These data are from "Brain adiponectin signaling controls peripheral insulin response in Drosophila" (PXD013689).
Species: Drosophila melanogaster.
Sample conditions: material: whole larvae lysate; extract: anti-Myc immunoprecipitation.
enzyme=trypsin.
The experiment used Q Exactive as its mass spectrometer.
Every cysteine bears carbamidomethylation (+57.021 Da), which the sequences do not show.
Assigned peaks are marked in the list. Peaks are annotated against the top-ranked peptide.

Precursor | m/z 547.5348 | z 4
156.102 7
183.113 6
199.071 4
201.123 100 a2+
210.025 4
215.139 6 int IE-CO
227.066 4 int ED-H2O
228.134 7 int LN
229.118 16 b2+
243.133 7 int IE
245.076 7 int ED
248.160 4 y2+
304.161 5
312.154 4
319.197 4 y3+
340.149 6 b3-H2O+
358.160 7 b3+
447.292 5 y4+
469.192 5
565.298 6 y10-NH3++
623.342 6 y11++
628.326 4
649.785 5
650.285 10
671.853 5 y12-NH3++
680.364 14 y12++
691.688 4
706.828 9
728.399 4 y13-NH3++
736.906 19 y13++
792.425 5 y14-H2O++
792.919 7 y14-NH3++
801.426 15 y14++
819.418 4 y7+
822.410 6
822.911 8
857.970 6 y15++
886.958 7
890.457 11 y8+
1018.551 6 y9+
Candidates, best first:
* DIEDLELNVQKAEQDKATK (prob. 0.99)
Mods: none
Calculated monoisotopic mass: 2186.1067 Da
Precursor error: +1.6 ppm
Intensity explained: 76%
Order not fixed by the main ion series: D1-I2, V9-Q10, E13-D15, T18-K19